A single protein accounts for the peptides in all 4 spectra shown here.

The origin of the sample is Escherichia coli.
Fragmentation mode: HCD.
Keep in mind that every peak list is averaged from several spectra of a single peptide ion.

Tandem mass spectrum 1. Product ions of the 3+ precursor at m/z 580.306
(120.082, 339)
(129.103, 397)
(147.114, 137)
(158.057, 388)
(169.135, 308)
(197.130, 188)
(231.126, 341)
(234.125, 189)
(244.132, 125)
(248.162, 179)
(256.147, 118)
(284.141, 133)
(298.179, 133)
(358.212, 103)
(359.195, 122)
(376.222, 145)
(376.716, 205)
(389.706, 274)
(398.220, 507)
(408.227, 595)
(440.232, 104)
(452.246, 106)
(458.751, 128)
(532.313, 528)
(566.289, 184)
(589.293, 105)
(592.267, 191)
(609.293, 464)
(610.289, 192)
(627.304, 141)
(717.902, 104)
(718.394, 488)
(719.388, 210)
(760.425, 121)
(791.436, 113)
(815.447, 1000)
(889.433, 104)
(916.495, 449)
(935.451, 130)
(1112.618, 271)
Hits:
* (+43.01)-NFGKHPVTPWGVQTK: confident, 99%
Peaks accounted for: y1 = 147.114, y2 = 248.162, y3 = 376.222, y5 = 532.313, y6 = 718.394, y7 = 815.447, y7++ = 408.227, y8 = 916.495, y8++ = 458.751, y10 = 1112.618, y13++ = 717.902, y14++ = 791.436, b1 = 158.057, b5 = 627.304, y1-H2O = 129.103, y3-H2O = 358.212, y3-NH3 = 359.195, b5-H2O = 609.293, internal PV-CO = 169.135, internal PV = 197.130, internal PW-CO = 256.147, internal PW = 284.141, internal PVT = 298.179, internal PWGV = 440.232, immonium F = 120.082, b5-H2O isotope = 610.289, y6 isotope = 719.388

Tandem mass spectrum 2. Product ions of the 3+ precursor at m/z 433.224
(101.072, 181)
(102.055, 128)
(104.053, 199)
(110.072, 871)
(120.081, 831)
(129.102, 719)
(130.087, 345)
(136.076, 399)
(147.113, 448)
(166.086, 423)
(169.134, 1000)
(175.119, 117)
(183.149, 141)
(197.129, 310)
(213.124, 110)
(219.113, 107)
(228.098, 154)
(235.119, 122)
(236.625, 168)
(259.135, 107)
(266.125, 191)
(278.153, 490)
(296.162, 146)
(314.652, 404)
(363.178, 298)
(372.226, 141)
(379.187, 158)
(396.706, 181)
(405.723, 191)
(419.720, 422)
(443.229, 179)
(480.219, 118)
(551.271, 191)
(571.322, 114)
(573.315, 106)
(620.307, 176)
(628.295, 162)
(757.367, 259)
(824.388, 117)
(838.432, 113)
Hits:
* PVGSTVHNVEMK: confident, 99%
Peaks accounted for: y1 = 147.113, y2 = 278.153, y5 = 620.307, y6 = 757.367, y6++ = 379.187, y10++ = 551.271, b2 = 197.129, b8++ = 396.706, y1-H2O = 129.102, y1-NH3 = 130.087, y7-H2O = 838.432, y7-H2O++ = 419.720, a2 = 169.134, internal HNVE = 480.219, immonium E = 102.055, immonium M = 104.053, immonium H = 110.072

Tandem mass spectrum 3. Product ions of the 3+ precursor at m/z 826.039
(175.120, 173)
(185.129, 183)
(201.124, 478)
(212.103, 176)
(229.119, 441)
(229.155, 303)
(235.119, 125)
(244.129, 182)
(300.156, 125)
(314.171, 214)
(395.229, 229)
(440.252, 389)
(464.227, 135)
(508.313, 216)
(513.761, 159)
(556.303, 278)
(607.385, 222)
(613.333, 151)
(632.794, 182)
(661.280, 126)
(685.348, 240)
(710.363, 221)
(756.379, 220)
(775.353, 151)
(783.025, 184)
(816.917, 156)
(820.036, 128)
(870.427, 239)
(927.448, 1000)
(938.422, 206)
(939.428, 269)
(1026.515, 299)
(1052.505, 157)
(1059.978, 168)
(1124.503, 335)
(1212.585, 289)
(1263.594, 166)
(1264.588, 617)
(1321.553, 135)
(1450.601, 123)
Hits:
* VEADC(+305.07)RATLGEVGNAEHMLR: confident, 99%
Peaks accounted for: y1 = 175.120, y4 = 556.303, y5 = 685.348, y6 = 756.379, y7 = 870.427, y8 = 927.448, y8++ = 464.227, y9 = 1026.515, y9++ = 513.761, y11 = 1212.585, y18++ = 1124.503, b2 = 229.119, b3 = 300.156, b10 = 1321.553, b10++ = 661.280, b11 = 1450.601, a2 = 201.124, p-H2O+++ = 820.036

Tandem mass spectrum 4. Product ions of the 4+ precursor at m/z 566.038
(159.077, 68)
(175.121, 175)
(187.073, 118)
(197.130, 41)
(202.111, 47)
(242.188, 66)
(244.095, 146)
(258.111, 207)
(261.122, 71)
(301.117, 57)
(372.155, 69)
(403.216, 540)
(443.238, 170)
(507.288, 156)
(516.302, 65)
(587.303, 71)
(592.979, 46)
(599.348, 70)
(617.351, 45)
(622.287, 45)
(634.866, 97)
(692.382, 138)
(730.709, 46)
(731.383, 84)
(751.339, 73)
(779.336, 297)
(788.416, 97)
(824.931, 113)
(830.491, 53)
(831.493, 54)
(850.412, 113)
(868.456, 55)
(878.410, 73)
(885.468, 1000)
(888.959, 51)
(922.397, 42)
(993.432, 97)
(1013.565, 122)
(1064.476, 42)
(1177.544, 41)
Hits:
* AGDQIQSGVDAAIKPGNTLPMR with a sodium ion in place of a proton (+21.982 Da); the site is not settled: confident, 99%
Peaks accounted for: y1 = 175.121, y3 = 403.216, y3++ = 202.111, y4 = 516.302, y5 = 617.351, y7 = 788.416, y8 = 885.468, y8++ = 443.238, y9 = 1013.565, y9++ = 507.288, y11++ = 599.348, y12++ = 634.866, y16++ = 824.931, y17++ = 888.959, y17+++ = 592.979, y21+++ = 730.709, b3 = 244.095, b4 = 372.155, b10 = 993.432, b11 = 1064.476, internal IK = 242.188, internal GDQ = 301.117

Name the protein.
Large ribosomal subunit protein uL2 (rplB, P60422).

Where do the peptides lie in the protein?
AGDQIQSGVDAAIKPGNTLPMR (112-133), PVGSTVHNVEMK (136-147), VEADCRATLGEVGNAEHMLR (184-203), NFGKHPVTPWGVQTK (239-253).

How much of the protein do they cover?
Residue count: 69 covered of 273 total (25%).